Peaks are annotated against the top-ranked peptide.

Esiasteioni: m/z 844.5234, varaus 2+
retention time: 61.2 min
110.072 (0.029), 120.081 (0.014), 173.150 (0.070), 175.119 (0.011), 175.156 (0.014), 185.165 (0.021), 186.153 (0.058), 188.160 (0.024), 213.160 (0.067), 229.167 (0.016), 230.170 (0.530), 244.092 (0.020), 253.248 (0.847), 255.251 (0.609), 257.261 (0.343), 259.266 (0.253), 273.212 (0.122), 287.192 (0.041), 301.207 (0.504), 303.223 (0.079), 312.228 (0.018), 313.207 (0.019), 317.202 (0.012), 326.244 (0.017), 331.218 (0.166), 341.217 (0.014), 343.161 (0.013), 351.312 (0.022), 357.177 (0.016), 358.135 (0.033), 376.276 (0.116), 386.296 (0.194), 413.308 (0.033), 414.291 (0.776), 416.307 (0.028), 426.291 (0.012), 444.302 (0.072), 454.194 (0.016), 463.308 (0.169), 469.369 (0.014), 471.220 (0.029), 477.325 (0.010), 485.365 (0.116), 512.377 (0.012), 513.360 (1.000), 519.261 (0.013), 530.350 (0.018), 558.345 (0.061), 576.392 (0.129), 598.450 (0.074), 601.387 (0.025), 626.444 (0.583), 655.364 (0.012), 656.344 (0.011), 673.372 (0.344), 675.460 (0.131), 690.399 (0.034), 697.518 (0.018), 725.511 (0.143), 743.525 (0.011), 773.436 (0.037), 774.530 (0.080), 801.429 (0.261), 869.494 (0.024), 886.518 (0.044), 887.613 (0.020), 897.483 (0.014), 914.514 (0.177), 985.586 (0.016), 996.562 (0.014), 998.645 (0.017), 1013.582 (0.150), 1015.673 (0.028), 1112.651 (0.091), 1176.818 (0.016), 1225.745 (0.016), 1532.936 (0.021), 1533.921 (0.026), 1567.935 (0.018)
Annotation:
- y(1), 376.276
- y(2), 463.308
- y(3), 576.392
- y(4), 675.460
- y(5), 774.530
- y(6), 887.613
- y(7), 1015.673
- b(1), 331.218
- b(2), 444.302
- b(3), 558.345
- b(4), 673.372
- b(5), 801.429
- b(6), 914.514
- b(7), 1013.582
- b(8), 1112.651
- b(9), 1225.745
- y(7)-NH3, 998.645
- b(2)-H2O, 426.291
- b(4)-H2O, 655.364
- b(4)-NH3, 656.344
- b(6)-NH3, 897.483
- b(7)-NH3, 996.562
- a(1), 303.223
- a(2), 416.307
- a(3), 530.350
- a(5), 773.436
- a(6), 886.518
- a(7), 985.586
- IVV internal, 312.228
- QIV internal, 341.217
- LND internal, 343.161
- DQI internal, 357.177
- NDQ internal, 358.135
- LNDQ internal, 471.220
- cleaved tag, 230.170
Candidate: [TMT6plex]-TLNDQIVVLSK[TMT6plex] - 99%
PTMs: a TMT 6/10/11-plex tag on the N-terminus and a TMT 6/10/11-plex tag on K11 | Molecular formula: C70[13C]8H136N16[15N]2O22 | Theoretical neutral mass: 1687.0286 Da | Explained intensity: 32% | From protein: 26S proteasome non-ATPase regulatory subunit 12 A, variant 2 (KIW84_071340, A0A9D4ZVW5) | Protein positions: 49-59 | Species: Pisum sativum | Order not shown by the fragments: none

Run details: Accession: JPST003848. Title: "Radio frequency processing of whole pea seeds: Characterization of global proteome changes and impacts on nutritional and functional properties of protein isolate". Organism of origin: Lathyrus oleraceus subsp. oleraceus. The digestion used trypsin. The mass spectrometer used for acquisition was Q Exactive.